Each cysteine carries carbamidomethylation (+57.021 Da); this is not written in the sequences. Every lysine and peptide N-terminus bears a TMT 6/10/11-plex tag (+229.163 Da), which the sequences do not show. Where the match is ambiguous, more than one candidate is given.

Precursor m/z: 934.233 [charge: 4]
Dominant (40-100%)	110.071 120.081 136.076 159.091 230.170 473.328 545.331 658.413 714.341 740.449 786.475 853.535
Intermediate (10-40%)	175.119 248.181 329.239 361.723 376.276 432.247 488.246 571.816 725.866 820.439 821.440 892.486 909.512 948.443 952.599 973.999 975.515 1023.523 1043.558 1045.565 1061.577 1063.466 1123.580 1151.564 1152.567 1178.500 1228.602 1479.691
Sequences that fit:
- MALIQMGSVEEAVQALIELHNHDLGENHHLR - fairly high, 90%
Share of listed intensity explained: 32%; Bond coverage: 7 of 30; From protein: Polypyrimidine tract-binding protein 1 (Ptbp1, P17225); Protein positions: 517-547; Protein's organism: Mus musculus; Neutral mass: 3732.903 Da; Residues the ladder does not order: M1-A2, M6-A15, L16-D23, L24-L30
Ions assigned: 175.119 y(1) | 975.515 y(8) | 973.999 y(16)++ | 432.247 b(2) | 545.331 b(3) | 658.413 b(4) | 786.475 b(5) | 1043.558 b(8)-H2O | 110.071 imm H | 230.170 intact tag

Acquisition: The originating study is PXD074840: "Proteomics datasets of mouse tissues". Sample from Mus musculus. Sample conditions: strain: C57BL/6N; sex: male and female mixed in TMT set. Peptides were produced with trypsin as the protease. Precursors were fragmented using HCD; instrument: Orbitrap Exploris 240.